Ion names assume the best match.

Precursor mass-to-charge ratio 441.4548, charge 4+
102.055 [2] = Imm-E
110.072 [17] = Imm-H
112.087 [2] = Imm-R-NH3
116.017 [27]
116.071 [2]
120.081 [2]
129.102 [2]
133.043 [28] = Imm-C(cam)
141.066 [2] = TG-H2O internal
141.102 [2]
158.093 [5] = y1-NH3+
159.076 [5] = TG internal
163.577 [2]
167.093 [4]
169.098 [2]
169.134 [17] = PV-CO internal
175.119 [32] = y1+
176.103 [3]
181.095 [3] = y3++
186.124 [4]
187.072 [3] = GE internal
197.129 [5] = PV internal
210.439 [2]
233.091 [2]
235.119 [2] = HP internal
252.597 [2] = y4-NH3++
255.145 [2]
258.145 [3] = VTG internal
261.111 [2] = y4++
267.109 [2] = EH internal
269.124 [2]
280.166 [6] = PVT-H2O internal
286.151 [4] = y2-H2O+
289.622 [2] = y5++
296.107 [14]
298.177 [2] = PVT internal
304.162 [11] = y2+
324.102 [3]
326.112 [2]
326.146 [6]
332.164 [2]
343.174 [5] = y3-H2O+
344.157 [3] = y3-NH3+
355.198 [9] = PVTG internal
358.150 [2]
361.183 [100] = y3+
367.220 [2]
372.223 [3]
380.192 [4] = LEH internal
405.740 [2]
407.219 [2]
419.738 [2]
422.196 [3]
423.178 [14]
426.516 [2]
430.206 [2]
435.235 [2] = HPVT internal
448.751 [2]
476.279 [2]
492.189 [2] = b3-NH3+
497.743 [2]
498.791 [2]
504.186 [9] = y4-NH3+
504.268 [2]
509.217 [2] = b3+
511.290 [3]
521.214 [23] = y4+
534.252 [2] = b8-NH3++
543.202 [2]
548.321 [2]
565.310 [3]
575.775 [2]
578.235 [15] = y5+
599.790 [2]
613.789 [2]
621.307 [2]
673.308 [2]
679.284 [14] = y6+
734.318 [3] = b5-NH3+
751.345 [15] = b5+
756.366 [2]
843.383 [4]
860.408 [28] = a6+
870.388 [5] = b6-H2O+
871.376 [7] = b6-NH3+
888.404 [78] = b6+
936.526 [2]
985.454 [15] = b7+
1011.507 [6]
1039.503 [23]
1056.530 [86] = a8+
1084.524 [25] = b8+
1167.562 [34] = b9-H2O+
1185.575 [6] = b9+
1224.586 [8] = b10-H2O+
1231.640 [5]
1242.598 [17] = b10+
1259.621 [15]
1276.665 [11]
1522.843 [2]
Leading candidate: (+57.02)-C(+57.02)YKLEHPVTGC(+57.02)GER
Confidence: 40%
Also possible: C(+57.02)YK(+57.02)LEHPVTGC(+57.02)GER - 30%
Positional isomers that this scan does not fully resolve.

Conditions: Biological source: Apis mellifera. Proteo-transcriptomic and comparative genomic study of the origin of bee venom genes across hymenopteran genomes. This dataset holds a single shotgun proteomics run of crude honeybee venom used to validate transcriptome-predicted venom proteins. Recorded for this sample: material: crude venom. Enzymatic digestion was performed using trypsin. Which instrument? Q Exactive HF-X.